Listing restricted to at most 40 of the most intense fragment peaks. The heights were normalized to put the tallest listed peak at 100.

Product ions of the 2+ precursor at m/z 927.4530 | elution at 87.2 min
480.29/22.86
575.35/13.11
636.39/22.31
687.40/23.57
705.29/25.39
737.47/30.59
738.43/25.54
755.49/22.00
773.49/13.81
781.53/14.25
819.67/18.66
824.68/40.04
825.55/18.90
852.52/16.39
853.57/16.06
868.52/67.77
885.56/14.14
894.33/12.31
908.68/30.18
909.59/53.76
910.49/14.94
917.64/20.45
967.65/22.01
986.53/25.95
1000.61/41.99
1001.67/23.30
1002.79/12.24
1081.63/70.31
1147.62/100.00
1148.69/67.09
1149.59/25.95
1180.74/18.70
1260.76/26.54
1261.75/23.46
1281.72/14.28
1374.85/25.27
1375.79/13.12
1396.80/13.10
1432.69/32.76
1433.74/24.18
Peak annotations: [(480.29, "y4"), (636.39, "y6"), (737.47, "y7"), (868.52, "y8"), (967.65, "y9"), (1081.63, "y10"), (1180.74, "y11"), (1281.72, "y12"), (1396.80, "y13"), (773.49, "b7"), (986.53, "b9"), (1374.85, "b13"), (755.49, "b7-H2O or y14 2+"), (1375.79, "b13 isotope")]
Interpretation: NTELDTVNVMTGVFTGR, 99%
Mods: none; Error: -4.0 ppm; Bond coverage: 9 of 16; Source protein: Phosphoenolpyruvate carboxykinase (ATP) (pckA, A0A1M6AEM9); Taxon: Butyrivibrio fibrisolvens; Neutral mass: 1852.891 Da

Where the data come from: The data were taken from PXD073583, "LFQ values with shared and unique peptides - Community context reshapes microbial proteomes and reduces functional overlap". Recorded for this sample: medium: YCFA medium. Digestion of the proteins employed trypsin. These are CID spectra. Fragment tolerance: 0.5 m/z.